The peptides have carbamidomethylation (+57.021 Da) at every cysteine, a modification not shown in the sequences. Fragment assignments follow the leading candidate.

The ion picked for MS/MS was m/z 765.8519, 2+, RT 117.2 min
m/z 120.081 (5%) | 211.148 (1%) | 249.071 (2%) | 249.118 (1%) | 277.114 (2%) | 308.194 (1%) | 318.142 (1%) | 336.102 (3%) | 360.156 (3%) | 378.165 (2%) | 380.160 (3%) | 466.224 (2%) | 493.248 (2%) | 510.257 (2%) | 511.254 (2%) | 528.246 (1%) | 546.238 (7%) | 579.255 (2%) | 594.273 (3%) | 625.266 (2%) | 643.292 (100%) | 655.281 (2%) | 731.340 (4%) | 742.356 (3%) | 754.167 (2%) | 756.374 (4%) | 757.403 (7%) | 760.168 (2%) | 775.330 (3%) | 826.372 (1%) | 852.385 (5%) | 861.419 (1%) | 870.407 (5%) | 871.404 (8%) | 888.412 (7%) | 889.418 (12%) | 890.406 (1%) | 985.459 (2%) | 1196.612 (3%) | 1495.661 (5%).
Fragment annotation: 249.071: y(2) | 336.102: y(3) | 546.238: y(5) | 643.292: y(6) | 756.374: y(7) | 277.114: b(2) | 378.165: b(3) | 775.330: b(6) | 888.412: b(7) | 985.459: b(8) | 360.156: b(3)-H2O | 870.407: b(7)-H2O | 308.194: internal LPP | 510.257: internal PPLSD | 511.254: internal FSYL | 120.081: imm F
Suggested sequence: FETFSYLPPLSDD
Conf.: 99%
Formula: C72H99N13O24 | Monoisotopic mass: 1529.6926 Da | Bonds covered: 7 of 12 | Precursor neutral mass: 1529.689 Da | Termini: one end was not made by the enzyme

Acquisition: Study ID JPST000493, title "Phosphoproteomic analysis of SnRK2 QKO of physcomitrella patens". Sample conditions: organism: Physcomitrella patens. Digest: trypsin. Tandem mass spectra were obtained on TripleTOF 5600.